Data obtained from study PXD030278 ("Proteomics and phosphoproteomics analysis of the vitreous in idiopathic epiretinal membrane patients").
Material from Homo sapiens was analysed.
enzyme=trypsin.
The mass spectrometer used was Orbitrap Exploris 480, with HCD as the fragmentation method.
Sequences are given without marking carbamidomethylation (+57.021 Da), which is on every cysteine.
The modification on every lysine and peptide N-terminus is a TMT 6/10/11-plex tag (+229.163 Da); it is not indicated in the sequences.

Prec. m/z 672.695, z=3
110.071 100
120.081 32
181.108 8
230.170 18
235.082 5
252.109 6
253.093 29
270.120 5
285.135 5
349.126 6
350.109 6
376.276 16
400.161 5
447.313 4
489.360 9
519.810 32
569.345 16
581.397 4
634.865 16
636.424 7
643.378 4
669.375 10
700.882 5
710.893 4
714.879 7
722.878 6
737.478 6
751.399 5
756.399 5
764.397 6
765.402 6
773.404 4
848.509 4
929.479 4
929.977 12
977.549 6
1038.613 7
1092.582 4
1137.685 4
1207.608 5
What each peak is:
376.28: y1
447.31: y2
1038.61: y7
519.81: y7++
230.17: cleaved tag
Peptide call: TMSEVGGSVEDLIAK with a sodium ion in place of a proton (+21.982 Da); the site is not settled
Certainty: very low, 25%
Measured neutral mass: 2015.063 Da